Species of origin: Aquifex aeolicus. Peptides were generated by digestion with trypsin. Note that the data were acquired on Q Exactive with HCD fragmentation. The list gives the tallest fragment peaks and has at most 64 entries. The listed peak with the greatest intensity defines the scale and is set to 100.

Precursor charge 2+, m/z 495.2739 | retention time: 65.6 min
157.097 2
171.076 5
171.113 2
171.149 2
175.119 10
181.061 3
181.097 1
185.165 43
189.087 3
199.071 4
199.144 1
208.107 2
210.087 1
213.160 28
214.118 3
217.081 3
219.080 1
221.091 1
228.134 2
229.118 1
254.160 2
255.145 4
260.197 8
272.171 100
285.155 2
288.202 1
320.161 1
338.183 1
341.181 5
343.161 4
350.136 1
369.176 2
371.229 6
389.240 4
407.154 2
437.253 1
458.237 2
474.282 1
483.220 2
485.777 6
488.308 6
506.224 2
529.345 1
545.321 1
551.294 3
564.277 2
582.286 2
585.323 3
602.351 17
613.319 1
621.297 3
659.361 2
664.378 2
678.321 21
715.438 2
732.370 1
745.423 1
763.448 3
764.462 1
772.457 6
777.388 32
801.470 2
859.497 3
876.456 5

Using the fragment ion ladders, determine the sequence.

The 2+ precursor ion, m/z 495.2739, has neutral mass 988.533 Da.

y series (read from the C-terminus; start 19.018, water plus a proton):
y1 175.119: +156.101 = R
y2 272.171: +97.052 = P
y(n) 458.237: +186.066 = a gap that fits W, or A + D, or E + G (order open)
y(n) 621.297: +163.060 = Y
y(n) 678.321: +57.024 = G
y(n) 777.388: +99.067 = V
y(n) 876.456: +99.068 = V
From: last y ion; to: whole peptide (MH+); difference: 113.08 = L/I

Sequence with mass gaps: LVVGY[186.066]PR. Any L could be I.

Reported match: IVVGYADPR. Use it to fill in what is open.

186.066 = AD (calculated 186.064)
The whole peptide comes to 988.534 Da, against 988.533 measured.

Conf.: 0.99
Peak annotations: 175.119 -> y1 | 272.171 -> y2 | 458.237 -> y4 | 621.297 -> y5 | 678.321 -> y6 | 777.388 -> y7 | 876.456 -> y8 | 213.160 -> b2 | 254.160 -> y2-H2O | 255.145 -> y2-NH3 | 185.165 -> a2 | 157.097 -> int(VG) | 171.149 -> int(VV-CO) | 199.144 -> int(VV) | 221.091 -> int(GY) | 320.161 -> int(VGY) | 350.136 -> int(YAD) | 407.154 -> int(GYAD)